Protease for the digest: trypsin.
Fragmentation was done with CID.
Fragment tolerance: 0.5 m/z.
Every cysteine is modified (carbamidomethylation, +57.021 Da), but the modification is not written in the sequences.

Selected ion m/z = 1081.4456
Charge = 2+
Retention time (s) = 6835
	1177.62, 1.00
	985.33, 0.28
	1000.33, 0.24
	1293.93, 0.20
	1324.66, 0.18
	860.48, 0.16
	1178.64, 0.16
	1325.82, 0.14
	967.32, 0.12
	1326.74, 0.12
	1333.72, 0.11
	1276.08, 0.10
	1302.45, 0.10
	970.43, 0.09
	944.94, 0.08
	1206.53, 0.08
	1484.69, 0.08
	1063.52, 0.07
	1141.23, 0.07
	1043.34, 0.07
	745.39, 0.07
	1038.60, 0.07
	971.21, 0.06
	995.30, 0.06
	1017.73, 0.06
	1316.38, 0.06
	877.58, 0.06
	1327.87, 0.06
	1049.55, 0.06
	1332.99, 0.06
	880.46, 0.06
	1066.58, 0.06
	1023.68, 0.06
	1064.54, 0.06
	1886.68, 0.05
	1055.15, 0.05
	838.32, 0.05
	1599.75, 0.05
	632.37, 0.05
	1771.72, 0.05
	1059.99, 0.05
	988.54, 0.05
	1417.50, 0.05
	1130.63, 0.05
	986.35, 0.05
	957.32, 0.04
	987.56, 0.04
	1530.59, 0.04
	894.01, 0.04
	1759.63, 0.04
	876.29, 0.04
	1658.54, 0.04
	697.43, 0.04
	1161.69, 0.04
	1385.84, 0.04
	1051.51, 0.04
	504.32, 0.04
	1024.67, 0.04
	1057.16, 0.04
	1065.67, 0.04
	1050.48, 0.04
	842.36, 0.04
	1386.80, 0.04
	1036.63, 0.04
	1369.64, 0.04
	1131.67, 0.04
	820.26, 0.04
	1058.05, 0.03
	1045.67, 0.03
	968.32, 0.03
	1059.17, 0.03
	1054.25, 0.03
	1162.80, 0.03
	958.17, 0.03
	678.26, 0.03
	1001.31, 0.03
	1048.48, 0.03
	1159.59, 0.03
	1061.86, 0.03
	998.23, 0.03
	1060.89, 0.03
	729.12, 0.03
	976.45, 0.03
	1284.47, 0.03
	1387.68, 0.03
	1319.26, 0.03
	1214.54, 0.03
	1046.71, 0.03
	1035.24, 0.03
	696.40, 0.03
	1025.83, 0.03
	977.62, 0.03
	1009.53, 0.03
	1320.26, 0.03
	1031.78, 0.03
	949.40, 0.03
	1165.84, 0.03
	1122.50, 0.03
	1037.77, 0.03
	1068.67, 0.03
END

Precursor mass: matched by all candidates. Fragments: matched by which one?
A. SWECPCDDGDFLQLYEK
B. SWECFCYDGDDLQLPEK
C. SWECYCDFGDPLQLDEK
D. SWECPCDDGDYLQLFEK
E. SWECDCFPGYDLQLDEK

Which one? E, SWECDCFPGYDLQLDEK. Compare the matched b and y ions: 10 for A, 9 for B, 18 for C, 10 for D and 22 for E.

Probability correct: 99%
Annotated peaks: y4 = 504.32 | y5 = 632.37 | b5 = 678.26 | y6 = 745.39 | b6-H2O = 820.26 | b6 = 838.32 | y7 = 860.48 | y15²⁺ = 944.94 | a7 = 957.32 | b7-H2O = 967.32 | b7 = 985.33 | b7 M+1 = 986.35 | y9-NH3 = 1063.52 | y9-NH3 M+1 = 1064.54 | y10-H2O = 1159.59 | y10 = 1177.62 | y10 M+1 = 1178.64 | b10-H2O = 1284.47 | b10 = 1302.45 | y11 = 1324.66 | y11 M+1 = 1325.82 | b11 = 1417.50 | y12 = 1484.69 | b12 = 1530.59 | y13 = 1599.75 | b13 = 1658.54 | b14 = 1771.72 | b15 = 1886.68